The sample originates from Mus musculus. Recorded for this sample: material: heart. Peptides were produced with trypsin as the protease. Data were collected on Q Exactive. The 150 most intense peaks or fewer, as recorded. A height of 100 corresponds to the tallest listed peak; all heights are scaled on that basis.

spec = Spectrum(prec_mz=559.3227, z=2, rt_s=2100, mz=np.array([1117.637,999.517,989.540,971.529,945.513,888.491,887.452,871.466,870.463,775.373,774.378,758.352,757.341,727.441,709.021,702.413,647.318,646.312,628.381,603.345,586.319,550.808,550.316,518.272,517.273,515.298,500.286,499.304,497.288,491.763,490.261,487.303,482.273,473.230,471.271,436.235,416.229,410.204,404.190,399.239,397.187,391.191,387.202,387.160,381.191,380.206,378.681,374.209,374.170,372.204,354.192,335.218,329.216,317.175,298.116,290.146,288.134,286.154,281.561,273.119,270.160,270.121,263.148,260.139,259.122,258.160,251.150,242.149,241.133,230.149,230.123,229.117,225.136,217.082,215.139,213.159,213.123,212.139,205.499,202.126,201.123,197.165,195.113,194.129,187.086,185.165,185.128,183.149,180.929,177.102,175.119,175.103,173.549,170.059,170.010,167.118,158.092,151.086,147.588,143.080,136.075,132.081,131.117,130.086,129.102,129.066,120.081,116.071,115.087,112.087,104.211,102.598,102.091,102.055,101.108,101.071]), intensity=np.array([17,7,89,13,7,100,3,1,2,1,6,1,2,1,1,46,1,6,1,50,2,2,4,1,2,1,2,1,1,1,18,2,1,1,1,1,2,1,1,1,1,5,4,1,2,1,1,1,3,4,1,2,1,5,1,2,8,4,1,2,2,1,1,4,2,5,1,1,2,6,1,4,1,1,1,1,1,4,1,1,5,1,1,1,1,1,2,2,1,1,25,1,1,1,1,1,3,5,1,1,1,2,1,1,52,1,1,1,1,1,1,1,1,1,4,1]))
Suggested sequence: KTWVLVTDR
Estimated probability: 0.99
PTMs: none
Chemical formula: C51H84N14O14
Calculated monoisotopic mass: 1116.6291 Da
Precursor error: +1.5 ppm
Matched intensity: 74%
Backbone bonds with an ion: 8 of 8
Taxon: Mus musculus
Annotation: 888.491 y_7; 989.540 y_8; 603.345 y_5; 702.413 y_6; 175.119 y_1; 490.261 y_4; 1117.637 parent; 971.529 y_8-18; 288.134 int(TW); 230.149 b_2; 258.160 int(WV-28); 391.191 y_3; 201.123 int(VT); 387.202 int(TWV); 550.316 parent-18(2+); 260.139 int(TW-28); 101.108 a_1; 212.139 b_2-18; 286.154 int(WV); 374.170 y_3-17; 158.092 y_1-17; 290.146 y_2; 273.119 y_2-17; 500.286 int(TWVL); 550.808 parent-17(2+); 586.319 y_5-17; 487.303 a_4; 416.229 b_3; 727.441 b_6; 213.159 int(VL); 213.123 b_2-17; 399.239 int(WVL); 473.230 y_4-17; 497.288 b_4-18; 112.087 imm R-17; 436.235 y_7-17(2+); 628.381 b_5; 185.165 int(VL-28); 270.121 int(TW-18); 515.298 b_4; 217.082 int(TD); 202.126 int(VT) isotope
Apparently also in the isolation window: VELQELNDR, 2+, precursor 558.29. Ions: 229.117 b_2; 404.190 y_3; 517.273 y_4; 646.312 y_5; 774.378 y_6; 887.452 y_7